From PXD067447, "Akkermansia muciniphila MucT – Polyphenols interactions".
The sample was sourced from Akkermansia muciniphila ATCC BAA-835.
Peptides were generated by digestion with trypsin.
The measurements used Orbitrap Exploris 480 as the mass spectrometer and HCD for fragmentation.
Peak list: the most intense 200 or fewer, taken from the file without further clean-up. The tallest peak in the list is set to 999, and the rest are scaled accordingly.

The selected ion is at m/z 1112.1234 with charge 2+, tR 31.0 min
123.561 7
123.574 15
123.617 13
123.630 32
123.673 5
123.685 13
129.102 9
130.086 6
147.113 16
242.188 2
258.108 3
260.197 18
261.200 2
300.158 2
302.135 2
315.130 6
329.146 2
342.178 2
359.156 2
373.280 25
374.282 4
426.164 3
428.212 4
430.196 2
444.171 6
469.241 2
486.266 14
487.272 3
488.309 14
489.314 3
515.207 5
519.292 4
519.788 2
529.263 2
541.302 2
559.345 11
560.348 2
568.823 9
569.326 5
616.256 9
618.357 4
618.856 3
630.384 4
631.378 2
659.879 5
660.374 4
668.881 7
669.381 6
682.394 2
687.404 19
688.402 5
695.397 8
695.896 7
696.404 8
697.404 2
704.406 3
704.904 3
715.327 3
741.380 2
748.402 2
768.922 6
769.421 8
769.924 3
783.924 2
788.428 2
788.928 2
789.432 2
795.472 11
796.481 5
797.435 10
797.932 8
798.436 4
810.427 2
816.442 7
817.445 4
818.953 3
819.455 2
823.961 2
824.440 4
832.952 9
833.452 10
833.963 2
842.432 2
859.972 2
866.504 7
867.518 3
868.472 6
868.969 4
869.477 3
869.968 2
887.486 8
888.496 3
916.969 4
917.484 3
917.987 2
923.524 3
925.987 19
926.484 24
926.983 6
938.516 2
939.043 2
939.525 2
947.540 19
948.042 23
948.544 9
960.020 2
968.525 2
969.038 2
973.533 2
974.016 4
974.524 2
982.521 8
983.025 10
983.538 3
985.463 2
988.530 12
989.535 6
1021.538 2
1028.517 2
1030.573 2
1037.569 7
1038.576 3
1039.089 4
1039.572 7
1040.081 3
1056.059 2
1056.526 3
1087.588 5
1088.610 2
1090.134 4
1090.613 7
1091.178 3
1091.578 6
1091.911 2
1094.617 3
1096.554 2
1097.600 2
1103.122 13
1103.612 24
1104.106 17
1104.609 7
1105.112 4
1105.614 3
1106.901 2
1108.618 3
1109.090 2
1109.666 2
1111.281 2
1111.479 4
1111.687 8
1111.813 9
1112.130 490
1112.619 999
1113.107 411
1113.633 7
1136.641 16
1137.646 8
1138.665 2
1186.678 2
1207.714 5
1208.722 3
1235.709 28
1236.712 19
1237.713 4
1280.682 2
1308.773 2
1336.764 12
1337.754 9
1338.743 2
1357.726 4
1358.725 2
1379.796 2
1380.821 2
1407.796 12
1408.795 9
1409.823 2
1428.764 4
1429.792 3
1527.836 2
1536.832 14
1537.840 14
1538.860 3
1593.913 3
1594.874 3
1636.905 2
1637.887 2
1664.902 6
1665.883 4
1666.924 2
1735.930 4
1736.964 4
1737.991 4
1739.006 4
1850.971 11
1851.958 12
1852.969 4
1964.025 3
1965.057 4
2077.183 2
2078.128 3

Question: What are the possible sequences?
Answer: LTDRPIVAGNVVTAEGAADLIK [99%]

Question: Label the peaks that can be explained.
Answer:
mz,ion
129.10,y1-H2O
130.09,y1-NH3
147.11,y1
242.19,y2-H2O
258.11,internal AEG
260.20,y2
261.20,y2 M+1
302.14,internal TAE
315.13,internal GAAD
329.15,internal AEGA
342.18,internal VAGN
359.16,internal TAEG
373.28,y3
374.28,y3 M+1
469.24,b4-NH3
486.27,b4
487.27,b4 M+1
488.31,y4
489.31,y4 M+1
559.35,y5
560.35,y5 M+1
568.82,b11^2+
569.33,b11^2+ M+1
618.36,b12^2+
618.86,b12^2+ M+1
630.38,y6
659.88,b13-H2O^2+
660.37,b13-H2O^2+ M+1
668.88,b13^2+
669.38,b13^2+ M+1
687.40,y7
688.40,y7 M+1
695.40,b14-H2O^2+
695.90,b14-H2O^2+ M+1
696.40,b6
697.40,b6 M+1
704.41,b14^2+
704.90,b14^2+ M+1
768.92,b15^2+
769.42,b15^2+ M+1
769.92,b15^2+ M+2
788.43,b16-H2O^2+
788.93,b16-NH3^2+
789.43,b16-NH3^2+ M+1
795.47,b7
796.48,b7 M+1
797.44,b16^2+
797.93,b16^2+ M+1
798.44,b16^2+ M+2
816.44,y8
817.45,y8 M+1
823.96,b17-H2O^2+
824.44,b17-NH3^2+
832.95,b17^2+
833.45,b17^2+ M+1
859.97,b18-NH3^2+
866.50,b8
868.47,b18^2+
868.97,b18^2+ M+1
869.48,b18^2+ M+2
887.49,y9
888.50,y9 M+1
916.97,b19-H2O^2+
917.48,b19-NH3^2+
917.99,b19-NH3^2+ M+1
923.52,b9
925.99,b19^2+
926.48,b19^2+ M+1
926.98,b19^2+ M+2
939.04,y19-NH3^2+
947.54,y19^2+
948.04,y19^2+ M+1
948.54,y19^2+ M+2
973.53,b20-H2O^2+
974.02,b20-NH3^2+
974.52,b20-NH3^2+ M+1
982.52,b20^2+
983.03,b20^2+ M+1
988.53,y10
989.54,y10 M+1
1037.57,b10
1038.58,b10 M+1
1087.59,y11
1103.12,parent-H2O^2+
1103.61,parent-NH3^2+
1104.11,parent-NH3^2+ M+1
1104.61,parent-NH3^2+ M+2
1105.11,parent-NH3^2+ M+3
1136.64,b11
1137.65,b11 M+1
1186.68,y12
1207.71,a12
1208.72,a12 M+1
1235.71,b12
1236.71,b12 M+1
1237.71,b12 M+2
1336.76,b13
1357.73,y14
1358.73,y14 M+1
1379.80,a14
1407.80,b14
1408.80,b14 M+1
1428.76,y15
1527.84,y16
1536.83,b15
1537.84,b15 M+1
1636.91,a17
1664.90,b17
1735.93,b18
1737.99,y18
1739.01,y18 M+1
1850.97,b19
1964.03,b20

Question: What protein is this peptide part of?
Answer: Inosine-5'-monophosphate dehydrogenase (guaB, B2UQ38), residues 267 to 288.

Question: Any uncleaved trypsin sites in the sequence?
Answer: No missed cleavages.

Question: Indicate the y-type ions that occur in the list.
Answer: y1, y2, y3, y4, y5, y6, y7, y8, y9, y10, y11, y12, y14, y15, y16, y18 and y19.

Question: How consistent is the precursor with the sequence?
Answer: Against the calculated m/z of 1112.1208, the error is +2.3 ppm.